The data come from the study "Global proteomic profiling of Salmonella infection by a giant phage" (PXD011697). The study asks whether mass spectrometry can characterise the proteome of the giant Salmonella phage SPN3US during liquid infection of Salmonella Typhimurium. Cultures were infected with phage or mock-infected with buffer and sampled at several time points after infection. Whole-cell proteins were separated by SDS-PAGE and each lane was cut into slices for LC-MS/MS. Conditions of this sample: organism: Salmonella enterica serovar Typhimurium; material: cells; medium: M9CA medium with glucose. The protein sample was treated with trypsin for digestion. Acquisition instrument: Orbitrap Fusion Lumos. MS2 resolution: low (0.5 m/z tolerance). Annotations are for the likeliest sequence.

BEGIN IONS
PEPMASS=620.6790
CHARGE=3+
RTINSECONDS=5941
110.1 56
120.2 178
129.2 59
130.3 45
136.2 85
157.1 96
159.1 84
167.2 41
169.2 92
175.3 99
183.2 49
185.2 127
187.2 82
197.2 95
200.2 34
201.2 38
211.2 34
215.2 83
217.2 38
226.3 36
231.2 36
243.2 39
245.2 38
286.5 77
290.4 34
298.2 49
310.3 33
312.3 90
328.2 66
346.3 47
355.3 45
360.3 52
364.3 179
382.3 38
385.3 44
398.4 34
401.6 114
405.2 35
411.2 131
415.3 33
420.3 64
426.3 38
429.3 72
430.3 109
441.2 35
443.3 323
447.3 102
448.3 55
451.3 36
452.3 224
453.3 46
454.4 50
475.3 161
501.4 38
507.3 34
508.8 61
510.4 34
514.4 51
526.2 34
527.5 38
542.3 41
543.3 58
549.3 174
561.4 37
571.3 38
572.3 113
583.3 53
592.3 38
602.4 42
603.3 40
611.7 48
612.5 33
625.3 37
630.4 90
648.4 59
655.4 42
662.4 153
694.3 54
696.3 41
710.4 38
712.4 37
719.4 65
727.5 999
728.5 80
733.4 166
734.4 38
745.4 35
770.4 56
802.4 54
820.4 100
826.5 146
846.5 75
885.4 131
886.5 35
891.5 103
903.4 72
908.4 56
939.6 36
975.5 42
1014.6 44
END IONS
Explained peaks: imm. F at 120.2, imm. Y at 136.2, y(1)-H2O at 157.1, a(2) at 169.2, y(1) at 175.3, y(3)²⁺ at 187.2, b(2) at 197.2, b(3) at 312.3, y(7)²⁺ at 364.3, y(4) at 430.3, a(4) at 447.3, b(8)-H2O²⁺ at 452.3, b(4) at 475.3, y(5) at 543.3, b(5) at 572.3, y(6) at 630.4, b(6) at 719.4, y(7) at 727.5, y(7) iso1 at 728.5, b(7)-H2O at 802.4, b(7) at 820.4, y(8) at 826.5, y(9) at 939.6
ID: [+26.0157]-VADYPFTTLVPSLGVVR
ID confidence: 0.90
Modifications: an acetaldehyde adduct on the N-terminus
Precursor error: -2.2 ppm
Explained intensity: 42%
Cleavages seen: 14 of 16
Precursor neutral mass: 1859.015 Da